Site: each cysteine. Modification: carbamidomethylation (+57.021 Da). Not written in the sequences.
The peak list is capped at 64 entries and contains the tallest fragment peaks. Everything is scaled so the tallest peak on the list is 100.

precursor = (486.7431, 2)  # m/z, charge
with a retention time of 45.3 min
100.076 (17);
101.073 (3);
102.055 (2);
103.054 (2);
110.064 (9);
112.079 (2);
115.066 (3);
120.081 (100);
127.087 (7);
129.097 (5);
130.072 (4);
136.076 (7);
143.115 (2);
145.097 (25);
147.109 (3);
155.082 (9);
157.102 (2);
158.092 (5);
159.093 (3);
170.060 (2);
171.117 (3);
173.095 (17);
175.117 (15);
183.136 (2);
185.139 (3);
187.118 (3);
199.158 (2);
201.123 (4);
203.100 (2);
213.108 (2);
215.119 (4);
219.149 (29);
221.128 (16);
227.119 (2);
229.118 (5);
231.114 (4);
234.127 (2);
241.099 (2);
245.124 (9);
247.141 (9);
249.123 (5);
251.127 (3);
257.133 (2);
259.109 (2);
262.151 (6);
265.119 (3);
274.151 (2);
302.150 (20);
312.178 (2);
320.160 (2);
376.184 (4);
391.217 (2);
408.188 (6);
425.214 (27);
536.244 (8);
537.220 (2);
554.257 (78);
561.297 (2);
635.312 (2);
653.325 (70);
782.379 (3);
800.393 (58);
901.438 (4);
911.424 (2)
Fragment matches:
y1 175.117
y2 262.151
y3 425.214
y4 554.257
y5 653.325
y6 800.393
y7 901.438
b3 320.160
y1-NH3 158.092
y2-NH3 245.124
y3-NH3 408.188
y4-H2O 536.244
y5-H2O 635.312
y6-H2O 782.379
b2-H2O 155.082
b3-H2O 302.150
a2 145.097
internal-VE-CO 201.123
internal-TF-CO 221.128
internal-VE 229.118
internal-TF-H2O 231.114
internal-TF 249.123
internal-FVE 376.184
E immonium 102.055
F immonium 120.081
Y immonium 136.076
Hits:
1. ATFVEYSR | secure
Modifications: none
Formula: C44H65N11O14
Mass error: +0.4 ppm
Share of listed intensity explained: 75%
Bonds covered: 7 of 7
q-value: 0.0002
From protein: Mucin-5B (MUC5B, Q9HC84)
Residues: 300-307
Neutral mass: 971.472 Da

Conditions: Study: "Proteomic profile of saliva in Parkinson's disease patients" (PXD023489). Organism of origin: Homo sapiens. Sample details: material: saliva. Protein cleavage by trypsin. Measurements were performed with Q Exactive as the instrument.